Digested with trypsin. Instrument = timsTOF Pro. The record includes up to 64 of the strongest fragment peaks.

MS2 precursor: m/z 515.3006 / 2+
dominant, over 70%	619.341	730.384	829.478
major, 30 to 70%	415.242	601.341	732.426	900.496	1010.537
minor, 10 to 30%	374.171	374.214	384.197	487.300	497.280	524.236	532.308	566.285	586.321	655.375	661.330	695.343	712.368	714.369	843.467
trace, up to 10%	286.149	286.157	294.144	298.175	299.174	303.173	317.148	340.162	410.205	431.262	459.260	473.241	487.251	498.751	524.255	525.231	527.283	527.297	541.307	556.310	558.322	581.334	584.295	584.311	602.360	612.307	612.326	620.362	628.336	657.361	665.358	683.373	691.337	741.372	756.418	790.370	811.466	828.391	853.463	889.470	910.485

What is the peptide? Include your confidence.
TVPLSTQGVK, probability 99%

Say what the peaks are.
431.262 = y(4); 532.308 = y(5); 619.341 = y(6); 732.426 = y(7); 829.478 = y(8); 415.242 = y(8)++; 298.175 = b(3); 811.466 = y(8)-H2O; 581.334 = b(6)-H2O; 317.148 = int. STQ; 527.283 = int. PLSTQ
Likely also present: QGLENIAQR/2 at m/z 514.78, with 299.174 = b(3); 374.214 = y(3); 487.300 = y(4); 601.341 = y(5); 730.384 = y(6); 843.467 = y(7)